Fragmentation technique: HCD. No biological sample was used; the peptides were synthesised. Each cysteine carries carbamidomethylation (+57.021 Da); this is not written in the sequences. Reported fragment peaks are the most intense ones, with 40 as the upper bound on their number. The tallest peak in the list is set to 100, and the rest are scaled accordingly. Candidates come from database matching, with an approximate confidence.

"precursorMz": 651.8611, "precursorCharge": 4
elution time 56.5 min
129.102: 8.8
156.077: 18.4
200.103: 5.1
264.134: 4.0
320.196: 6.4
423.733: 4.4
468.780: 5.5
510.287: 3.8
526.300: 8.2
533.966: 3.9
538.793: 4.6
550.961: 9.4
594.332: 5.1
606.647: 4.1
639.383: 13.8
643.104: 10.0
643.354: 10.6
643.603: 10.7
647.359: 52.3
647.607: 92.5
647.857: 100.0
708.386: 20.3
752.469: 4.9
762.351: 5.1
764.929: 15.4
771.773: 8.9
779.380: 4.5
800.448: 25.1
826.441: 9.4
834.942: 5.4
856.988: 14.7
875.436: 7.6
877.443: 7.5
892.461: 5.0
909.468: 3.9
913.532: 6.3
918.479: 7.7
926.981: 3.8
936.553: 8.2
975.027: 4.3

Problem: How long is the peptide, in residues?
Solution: 22 residues long.

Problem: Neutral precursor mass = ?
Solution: With 1.00728 as the proton mass, (m/z − 1.00728) × 4 = 2603.415 Da.

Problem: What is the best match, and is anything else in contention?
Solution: QYMDKIILAILDHNPSILEIKH (prob. 99%)

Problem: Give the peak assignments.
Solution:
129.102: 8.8 [n/a]
156.077: 18.4 [y1]
200.103: 5.1 [n/a]
264.134: 4.0 [a2]
320.196: 6.4 [y5²⁺]
423.733: 4.4 [n/a]
468.780: 5.5 [y8²⁺]
510.287: 3.8 [y13³⁺]
526.300: 8.2 [y4]
533.966: 3.9 [y14³⁺]
538.793: 4.6 [b9²⁺]
550.961: 9.4 [n/a]
594.332: 5.1 [y10²⁺]
606.647: 4.1 [n/a]
639.383: 13.8 [y5]
643.104: 10.0 [n/a]
643.354: 10.6 [n/a]
643.603: 10.7 [n/a]
647.359: 52.3 [parent-H2O⁴⁺]
647.607: 92.5 [parent-NH3⁴⁺]
647.857: 100.0 [parent-NH3⁴⁺ 13C]
708.386: 20.3 [y12²⁺]
752.469: 4.9 [y6]
762.351: 5.1 [b6-NH3]
764.929: 15.4 [y13²⁺]
771.773: 8.9 [y20³⁺]
779.380: 4.5 [b6]
800.448: 25.1 [y14²⁺]
826.441: 9.4 [n/a]
834.942: 5.4 [b14²⁺]
856.988: 14.7 [y15²⁺]
875.436: 7.6 [b7-NH3]
877.443: 7.5 [n/a]
892.461: 5.0 [b7]
909.468: 3.9 [n/a]
913.532: 6.3 [y16²⁺]
918.479: 7.7 [b16-NH3²⁺]
926.981: 3.8 [b16²⁺]
936.553: 8.2 [y8]
975.027: 4.3 [n/a]

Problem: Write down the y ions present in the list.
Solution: y1, y4, y5, y6, y8, y10, y12, y13, y14, y15, y16 and y20.

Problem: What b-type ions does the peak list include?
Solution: b6, b7, b9, b14 and b16.